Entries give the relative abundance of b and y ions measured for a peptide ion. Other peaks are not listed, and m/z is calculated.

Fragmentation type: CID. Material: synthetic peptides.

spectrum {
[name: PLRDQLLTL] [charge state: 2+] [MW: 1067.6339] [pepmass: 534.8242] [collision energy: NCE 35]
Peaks
211.144 <3> "b2"
233.150 <44> "y2"
305.669 <5> "b5 2+"
346.234 <4> "y3"
362.211 <17> "b6 2+"
367.245 <10> "b3"
418.753 <46> "b7 2+"
459.318 <4> "y4"
469.277 <100> "b8 2+"
482.272 <19> "b4"
486.298 <3> "y8 2+"
587.376 <9> "y5"
610.331 <15> "b5"
702.403 <3> "y6"
723.415 <28> "b6"
836.499 <90> "b7"
858.504 <5> "y7"
937.547 <8> "b8"
}

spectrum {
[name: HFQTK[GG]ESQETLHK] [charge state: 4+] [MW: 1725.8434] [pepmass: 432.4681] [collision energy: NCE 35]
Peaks
147.113 <7> "y1"
166.773 <1> "y4 3+"
199.132 <5> "y3 2+"
207.100 <2> "b3 2+"
249.655 <22> "y4 2+"
252.473 <3> "y6 3+"
257.624 <5> "b4 2+"
281.484 <2> "y7 3+"
284.172 <11> "y2"
285.135 <19> "b2"
314.177 <4> "y5 2+"
324.823 <5> "b7 3+"
367.509 <4> "b8 3+"
378.206 <18> "y6 2+"
397.256 <26> "y3"
405.211 <26> "y9 3+"
410.523 <17> "b9 3+"
413.193 <100> "b3"
421.722 <58> "y7 2+"
438.893 <6> "y10 3+"
443.214 <9> "b6 2+"
444.206 <2> "b10 3+"
481.579 <6> "y11 3+"
481.900 <5> "b11 3+"
486.243 <90> "y8 2+"
498.303 <45> "y4"
514.241 <21> "b4"
527.587 <12> "b12 3+"
530.602 <13> "y12 3+"
550.760 <40> "b8 2+"
607.312 <20> "y9 2+"
615.281 <12> "b9 2+"
627.346 <19> "y5"
657.836 <7> "y10 2+"
665.805 <1> "b10 2+"
722.347 <3> "b11 2+"
755.405 <1> "y6"
756.379 <1> "b5"
}

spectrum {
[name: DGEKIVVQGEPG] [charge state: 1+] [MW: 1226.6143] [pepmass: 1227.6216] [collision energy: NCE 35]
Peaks
430.193 <2> "b4"
543.277 <5> "b5"
642.346 <11> "b6"
741.414 <16> "b7"
869.473 <13> "b8"
926.494 <8> "b9"
1055.573 <100> "y10"
1112.595 <16> "y11"
1152.589 <2> "b11"
}

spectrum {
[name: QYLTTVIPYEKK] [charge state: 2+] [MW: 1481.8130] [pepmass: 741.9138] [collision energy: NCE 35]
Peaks
275.208 <12> "y2"
405.213 <12> "b3"
489.287 <12> "y8 2+"
539.811 <12> "y9 2+"
596.353 <6> "y10 2+"
664.366 <100> "y5"
668.861 <6> "b11 2+"
677.884 <12> "y11 2+"
706.377 <12> "b6"
777.451 <59> "y6"
819.461 <6> "b7"
876.519 <24> "y7"
977.567 <29> "y8"
1078.614 <41> "y9"
1079.577 <18> "b9"
1191.698 <29> "y10"
}

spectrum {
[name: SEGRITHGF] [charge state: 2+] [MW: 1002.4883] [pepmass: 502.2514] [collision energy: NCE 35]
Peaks
166.086 <6> "y1"
217.082 <5> "b2"
223.108 <15> "y2"
360.167 <20> "y3"
391.201 <70> "b7 2+"
394.214 <70> "y7 2+"
419.712 <100> "b8 2+"
430.204 <9> "b4"
458.735 <5> "y8 2+"
461.214 <10> "y4"
543.289 <9> "b5"
574.298 <7> "y5"
644.336 <22> "b6"
781.395 <27> "b7"
787.421 <14> "y7"
838.417 <2> "b8"
}

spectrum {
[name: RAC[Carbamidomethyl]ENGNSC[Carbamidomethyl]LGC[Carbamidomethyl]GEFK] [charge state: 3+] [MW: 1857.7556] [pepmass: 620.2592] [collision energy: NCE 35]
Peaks
294.181 <15> "y2"
320.642 <3> "y5 2+"
344.645 <4> "b6 2+"
349.152 <3> "y6 2+"
388.176 <3> "b3"
401.667 <4> "b7 2+"
405.694 <6> "y7 2+"
423.224 <5> "y3"
445.183 <33> "b8 2+"
480.245 <14> "y4"
485.710 <17> "y8 2+"
517.219 <9> "b4"
525.198 <17> "b9 2+"
529.226 <31> "y9 2+"
581.740 <63> "b10 2+"
586.247 <6> "y10 2+"
610.251 <10> "b11 2+"
614.758 <4> "y11 2+"
631.262 <6> "b5"
640.276 <14> "y5"
671.779 <1> "y12 2+"
688.283 <5> "b6"
690.266 <10> "b12 2+"
697.297 <100> "y6"
718.777 <4> "b13 2+"
736.301 <3> "y13 2+"
783.298 <42> "b14 2+"
802.326 <15> "b7"
810.381 <36> "y7"
816.316 <6> "y14 2+"
856.832 <28> "b15 2+"
889.358 <5> "b8"
970.412 <19> "y8"
1049.389 <5> "b9"
1057.444 <6> "y9"
}

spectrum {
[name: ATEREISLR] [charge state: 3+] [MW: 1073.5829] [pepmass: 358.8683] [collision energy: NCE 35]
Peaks
144.605 <4> "y2 2+"
173.092 <10> "b2"
175.119 <11> "y1"
229.622 <3> "b4 2+"
244.663 <2> "y4 2+"
288.203 <5> "y2"
294.143 <2> "b5 2+"
302.135 <2> "b3"
309.184 <2> "y5 2+"
350.685 <10> "b6 2+"
375.235 <20> "y3"
387.235 <5> "y6 2+"
394.201 <3> "b7 2+"
450.743 <2> "b8 2+"
451.756 <100> "y7 2+"
488.319 <6> "y4"
502.280 <26> "y8 2+"
587.278 <3> "b5"
617.362 <2> "y5"
}

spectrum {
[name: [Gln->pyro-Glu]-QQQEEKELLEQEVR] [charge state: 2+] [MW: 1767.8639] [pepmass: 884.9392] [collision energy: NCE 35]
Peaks
274.187 <16> "y2"
368.156 <21> "b3"
403.230 <10> "y3"
442.193 <4> "b7 2+"
497.199 <29> "b4"
498.735 <11> "b8 2+"
508.275 <2> "y8 2+"
531.289 <42> "y4"
555.277 <18> "b9 2+"
572.322 <12> "y9 2+"
626.242 <50> "b5"
636.843 <23> "y10 2+"
660.331 <88> "y5"
683.828 <10> "b11 2+"
701.365 <8> "y11 2+"
748.349 <8> "b12 2+"
754.337 <13> "b6"
765.394 <13> "y12 2+"
773.415 <74> "y6"
797.883 <11> "b13 2+"
829.423 <6> "y13 2+"
886.499 <3> "y7"
996.463 <28> "b8"
1015.542 <100> "y8"
1109.547 <12> "b9"
1143.637 <60> "y9"
1238.590 <8> "b10"
1272.679 <32> "y10"
1366.649 <7> "b11"
1401.722 <7> "y11"
1495.691 <11> "b12"
1594.760 <4> "b13"
}

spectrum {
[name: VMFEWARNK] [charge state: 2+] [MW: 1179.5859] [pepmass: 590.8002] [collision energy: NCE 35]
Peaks
231.116 <21> "b2"
244.651 <2> "y4 2+"
261.156 <6> "y2"
337.690 <3> "y5 2+"
378.185 <10> "b3"
402.212 <4> "y6 2+"
417.257 <17> "y3"
475.746 <100> "y7 2+"
488.294 <32> "y4"
507.227 <10> "b4"
517.747 <2> "b8 2+"
541.266 <39> "y8 2+"
674.373 <66> "y5"
693.307 <5> "b5"
764.344 <2> "b6"
803.416 <38> "y6"
920.445 <14> "b7"
950.484 <65> "y7"
1034.488 <15> "b8"
1081.525 <2> "y8"
}

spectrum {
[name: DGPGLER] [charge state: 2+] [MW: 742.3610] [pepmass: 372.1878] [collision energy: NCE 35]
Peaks
173.056 <3> "b2"
175.119 <6> "y1"
270.108 <2> "b3"
286.164 <100> "y5 2+"
304.162 <34> "y2"
314.674 <11> "y6 2+"
327.130 <4> "b4"
417.246 <12> "y3"
440.214 <7> "b5"
474.267 <16> "y4"
569.257 <1> "b6"
571.320 <7> "y5"
}

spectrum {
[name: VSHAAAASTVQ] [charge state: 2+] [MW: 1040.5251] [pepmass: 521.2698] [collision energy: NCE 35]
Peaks
147.076 <4> "y1"
187.108 <2> "b2"
246.145 <15> "y2"
324.167 <1> "b3"
347.193 <9> "y3"
348.177 <1> "b8 2+"
395.204 <4> "b4"
398.701 <14> "b9 2+"
428.220 <2> "y9 2+"
434.225 <44> "y4"
448.235 <32> "b10 2+"
466.241 <12> "b5"
471.736 <3> "y10 2+"
505.262 <20> "y5"
537.278 <16> "b6"
576.299 <8> "y6"
608.315 <47> "b7"
647.336 <3> "y7"
695.347 <20> "b8"
718.373 <2> "y8"
796.395 <19> "b9"
895.463 <100> "b10"
}